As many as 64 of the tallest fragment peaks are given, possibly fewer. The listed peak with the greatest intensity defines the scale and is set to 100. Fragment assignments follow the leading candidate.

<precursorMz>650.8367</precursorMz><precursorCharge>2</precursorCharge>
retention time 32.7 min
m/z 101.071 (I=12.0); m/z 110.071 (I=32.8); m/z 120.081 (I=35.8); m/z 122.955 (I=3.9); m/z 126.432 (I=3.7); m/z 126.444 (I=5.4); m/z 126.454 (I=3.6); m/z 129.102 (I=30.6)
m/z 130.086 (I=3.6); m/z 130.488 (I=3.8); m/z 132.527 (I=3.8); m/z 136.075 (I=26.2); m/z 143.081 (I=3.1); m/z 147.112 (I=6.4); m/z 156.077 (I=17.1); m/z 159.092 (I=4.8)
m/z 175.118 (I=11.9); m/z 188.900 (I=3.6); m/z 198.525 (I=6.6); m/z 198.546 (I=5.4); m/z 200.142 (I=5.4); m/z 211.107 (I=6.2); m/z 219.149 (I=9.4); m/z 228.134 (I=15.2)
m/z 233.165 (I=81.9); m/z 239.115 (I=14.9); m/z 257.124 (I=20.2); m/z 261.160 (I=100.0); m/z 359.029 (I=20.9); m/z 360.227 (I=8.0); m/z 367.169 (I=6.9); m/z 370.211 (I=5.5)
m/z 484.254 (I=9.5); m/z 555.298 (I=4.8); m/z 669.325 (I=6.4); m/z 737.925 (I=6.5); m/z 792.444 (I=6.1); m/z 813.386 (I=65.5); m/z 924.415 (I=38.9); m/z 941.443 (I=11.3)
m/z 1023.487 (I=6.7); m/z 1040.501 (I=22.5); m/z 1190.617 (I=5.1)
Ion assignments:
101.071 Imm-Q
110.071 Imm-H
120.081 Imm-F
156.077 y1
228.134 internal VQ
233.165 a2
239.115 y2-H2O
257.124 y2
261.160 b2
360.227 b3
370.211 y3
484.254 y4
669.325 y6
813.386 y8
924.415 y9-NH3
941.443 y9
1023.487 y10-NH3
1040.501 y10
Leading candidate: IFVQGSNANITH (0.99)
Modifications: none
Calculated mass: 1299.6571 Da
Error: +1.3 ppm

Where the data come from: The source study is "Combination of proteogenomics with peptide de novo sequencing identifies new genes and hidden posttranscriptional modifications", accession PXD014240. The sample material stems from Sordaria macrospora. The sample: strain: R19027 (wild type); genotype: wild type; genome: PRJNA391581; material: mycelium; time: 7 days; medium: BMM liquid medium; method: trypsin digestion, pH 8. The proteins were cleaved with trypsin.